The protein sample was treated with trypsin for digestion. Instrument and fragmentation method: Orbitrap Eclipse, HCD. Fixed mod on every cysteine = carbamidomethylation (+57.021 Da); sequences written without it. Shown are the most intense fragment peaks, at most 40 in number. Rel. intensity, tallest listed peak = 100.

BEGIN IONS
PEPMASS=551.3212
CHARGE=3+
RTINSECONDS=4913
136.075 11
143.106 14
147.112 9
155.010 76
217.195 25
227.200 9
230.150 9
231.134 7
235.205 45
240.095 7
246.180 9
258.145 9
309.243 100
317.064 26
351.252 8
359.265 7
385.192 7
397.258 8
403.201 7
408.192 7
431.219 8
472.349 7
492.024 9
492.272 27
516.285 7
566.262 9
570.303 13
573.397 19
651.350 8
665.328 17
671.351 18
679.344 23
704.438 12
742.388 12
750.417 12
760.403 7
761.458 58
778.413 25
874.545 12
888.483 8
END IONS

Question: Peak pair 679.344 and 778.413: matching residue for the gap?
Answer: Between the peaks lies a gap of 99.069, matching valine (V), for which the residue mass is 99.068.

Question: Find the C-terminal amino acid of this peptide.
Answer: Lysine, i.e. K.

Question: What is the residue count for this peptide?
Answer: 15 residues in total.

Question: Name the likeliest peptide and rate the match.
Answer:
* LPFYTGVLGMTLLVK | 0.99

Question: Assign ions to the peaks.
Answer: [(761.46, "y7"), (778.41, "b7"), (679.34, "b6"), (573.40, "y5"), (665.33, "int PFYTGV"), (704.44, "y6"), (874.55, "y8"), (750.42, "a7"), (136.08, "imm. Y"), (147.11, "y1"), (246.18, "y2"), (258.15, "int TGV"), (566.26, "int PFYTG"), (651.35, "a6"), (403.20, "int LGMT"), (359.27, "y3"), (760.40, "b7-H2O"), (408.19, "int PFY"), (472.35, "y4")]